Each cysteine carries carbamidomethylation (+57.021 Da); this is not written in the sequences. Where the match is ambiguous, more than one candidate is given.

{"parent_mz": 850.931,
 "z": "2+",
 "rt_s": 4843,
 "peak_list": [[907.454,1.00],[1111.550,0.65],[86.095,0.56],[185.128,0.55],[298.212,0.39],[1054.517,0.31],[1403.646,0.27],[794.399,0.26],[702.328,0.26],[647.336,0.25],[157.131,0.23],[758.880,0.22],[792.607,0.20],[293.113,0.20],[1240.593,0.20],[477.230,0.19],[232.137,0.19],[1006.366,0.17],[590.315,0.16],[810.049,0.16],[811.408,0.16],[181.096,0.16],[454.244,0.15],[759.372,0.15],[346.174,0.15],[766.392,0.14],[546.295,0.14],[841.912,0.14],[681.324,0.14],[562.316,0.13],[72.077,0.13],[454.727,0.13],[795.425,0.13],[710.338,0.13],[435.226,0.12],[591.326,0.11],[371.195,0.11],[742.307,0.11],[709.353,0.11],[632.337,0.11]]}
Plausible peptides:
#1 AILYEGFPTYGGLSGR, 0.99
Modifications: none | Calculated monoisotopic mass: 1699.8570 Da | Explained intensity: 72% | Bonds covered: 9 of 15 | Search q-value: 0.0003 | Protein: Tryptophanase (tnaA, I3R0J3) | Location: 278-293 | Taxon: Haloferax mediterranei | Observed mass: 1699.847 Da
Fragment matches:
- 86.095: imm L/I
- 157.131: a2
- 185.128: b2
- 232.137: y2
- 293.113: YE internal
- 298.212: b3
- 346.174: FPT internal
- 454.244: y9²⁺
- 546.295: y6
- 562.316: a5
- 590.315: b5
- 647.336: b6
- 702.328: y13²⁺
- 709.353: y7
- 758.880: y14²⁺
- 794.399: b7
- 841.912: prec-H2O²⁺
- 907.454: y9
- 1054.517: y10
- 1111.550: y11
- 1240.593: y12
- 1403.646: y13

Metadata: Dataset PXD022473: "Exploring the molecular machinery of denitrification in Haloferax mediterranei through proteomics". The biological material was derived from Haloferax mediterranei ATCC 33500. Recorded for this sample: strain: R-4 (ATCC 33500); material: membrane fraction (detergent micelles); genotype: wild type; treatment: anaerobic with 50 mM nitrate (denitrifying); time: 6 days anaerobic incubation; medium: 20% salt water with 0.5% yeast extract; extract: Triton X-100 solubilised membrane proteins; method: reversed-phase peptide LC, positive ESI QTOF, Auto MS/MS. Protein digestion was performed with trypsin. The experiment used CID for fragmentation.